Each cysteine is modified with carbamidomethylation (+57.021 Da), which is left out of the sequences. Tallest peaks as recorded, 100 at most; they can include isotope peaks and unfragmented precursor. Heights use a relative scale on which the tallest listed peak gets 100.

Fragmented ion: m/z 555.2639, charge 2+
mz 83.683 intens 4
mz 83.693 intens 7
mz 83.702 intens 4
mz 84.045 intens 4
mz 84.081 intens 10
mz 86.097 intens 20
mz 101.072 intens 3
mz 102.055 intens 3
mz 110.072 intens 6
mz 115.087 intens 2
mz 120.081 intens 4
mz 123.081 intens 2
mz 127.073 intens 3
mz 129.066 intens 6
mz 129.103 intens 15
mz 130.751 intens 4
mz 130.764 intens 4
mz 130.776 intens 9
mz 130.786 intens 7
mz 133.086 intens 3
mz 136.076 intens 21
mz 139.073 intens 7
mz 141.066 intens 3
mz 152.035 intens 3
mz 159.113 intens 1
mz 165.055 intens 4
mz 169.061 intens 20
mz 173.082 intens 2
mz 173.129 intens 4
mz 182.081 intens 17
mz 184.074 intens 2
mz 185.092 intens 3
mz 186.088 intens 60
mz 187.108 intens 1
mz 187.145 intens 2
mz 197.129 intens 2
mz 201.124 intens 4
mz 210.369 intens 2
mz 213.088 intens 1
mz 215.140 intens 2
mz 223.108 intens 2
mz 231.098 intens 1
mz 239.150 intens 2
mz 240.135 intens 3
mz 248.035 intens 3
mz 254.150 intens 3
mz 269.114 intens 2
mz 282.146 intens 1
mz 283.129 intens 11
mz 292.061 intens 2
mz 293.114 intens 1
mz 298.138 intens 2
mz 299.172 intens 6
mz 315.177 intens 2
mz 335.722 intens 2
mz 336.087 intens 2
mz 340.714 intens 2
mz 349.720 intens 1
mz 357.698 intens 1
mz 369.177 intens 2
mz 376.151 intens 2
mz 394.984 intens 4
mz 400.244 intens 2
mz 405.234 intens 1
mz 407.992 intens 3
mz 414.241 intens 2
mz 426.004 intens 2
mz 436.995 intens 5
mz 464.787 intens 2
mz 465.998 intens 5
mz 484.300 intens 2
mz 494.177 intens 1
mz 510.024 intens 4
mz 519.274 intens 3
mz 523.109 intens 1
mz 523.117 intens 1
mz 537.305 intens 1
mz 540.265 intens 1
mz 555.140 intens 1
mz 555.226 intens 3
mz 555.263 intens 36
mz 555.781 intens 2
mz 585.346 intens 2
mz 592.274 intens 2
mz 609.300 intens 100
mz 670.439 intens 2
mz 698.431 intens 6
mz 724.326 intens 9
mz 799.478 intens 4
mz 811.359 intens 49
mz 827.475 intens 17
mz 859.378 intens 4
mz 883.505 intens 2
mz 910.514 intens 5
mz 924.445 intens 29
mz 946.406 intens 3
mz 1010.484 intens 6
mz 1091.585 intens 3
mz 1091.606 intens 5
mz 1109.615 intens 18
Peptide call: GQISDPSRSY (99%)
Calculated monoisotopic mass: 1108.5149 Da | Precursor mass error: -1.5 ppm | Cleavages seen: 6 of 9 | Neutral mass: 1108.513 Da
Matched peaks: 84.045 -> Imm-Q-17, 86.097 -> Imm-L/I, 101.072 -> Imm-Q, 136.076 -> Imm-Y, 169.061 -> b2-17, 173.129 -> int IS-28, 182.081 -> y1, 185.092 -> int PS, 186.088 -> b2, 201.124 -> int IS, 213.088 -> int DP, 269.114 -> y2, 282.146 -> b3-17, 299.172 -> b3, 369.177 -> b4-17, 555.263 -> prec^2, 592.274 -> y5-17, 609.300 -> y5, 724.326 -> y6, 811.359 -> y7, 924.445 -> y8

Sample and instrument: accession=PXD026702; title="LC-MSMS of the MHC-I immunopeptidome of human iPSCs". The sample was prepared from Homo sapiens. Proteolytic digestion was not part of the sample preparation. The spectra were recorded on Q Exactive HF.